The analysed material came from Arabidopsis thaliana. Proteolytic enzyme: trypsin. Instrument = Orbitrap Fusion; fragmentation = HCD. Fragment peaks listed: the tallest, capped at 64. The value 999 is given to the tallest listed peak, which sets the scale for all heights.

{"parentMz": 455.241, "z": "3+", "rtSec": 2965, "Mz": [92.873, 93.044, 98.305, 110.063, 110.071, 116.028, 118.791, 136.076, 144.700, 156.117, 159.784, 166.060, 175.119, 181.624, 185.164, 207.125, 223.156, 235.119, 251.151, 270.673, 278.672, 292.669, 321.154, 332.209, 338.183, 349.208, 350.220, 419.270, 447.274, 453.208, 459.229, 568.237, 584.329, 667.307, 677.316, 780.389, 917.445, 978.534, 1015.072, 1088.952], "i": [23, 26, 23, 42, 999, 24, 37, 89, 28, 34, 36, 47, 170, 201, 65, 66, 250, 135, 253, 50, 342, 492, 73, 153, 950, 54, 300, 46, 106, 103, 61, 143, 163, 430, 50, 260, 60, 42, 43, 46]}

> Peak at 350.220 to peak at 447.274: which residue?
The gap is 97.054, which matches proline (P), residue mass 97.053.

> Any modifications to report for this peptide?
No, none to report.

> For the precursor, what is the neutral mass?
Neutral mass: 1362.701 Da; formula: (m/z − 1.00728) × 3.

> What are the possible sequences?
HLVPHLVDDYR, probability 0.99

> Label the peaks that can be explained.
  110.071 Imm-H
  338.183 y2
  292.669 b5 2+
  667.307 y5
  350.220 b3
  780.389 y6
  251.151 b2
  223.156 a2
  175.119 y1
  584.329 b5
  332.209 b3-H2O
  568.237 y4
  235.119 internal PH
  447.274 b4
  453.208 y3
  136.076 Imm-Y
  321.154 y2-NH3
  207.125 internal PH-CO
  459.229 y7 2+
  917.445 y7
  349.208 b6 2+

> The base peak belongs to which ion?
m/z 110.071 represents Imm-H, namely the immonium ion of histidine.

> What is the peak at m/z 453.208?
The peak at m/z 453.208 is assigned to y3, which represents the last 3 residues (DYR), charge 1+.

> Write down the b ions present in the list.
b2, b3, b4, b5 and b6.

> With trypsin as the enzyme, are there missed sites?
Missed sites: 0.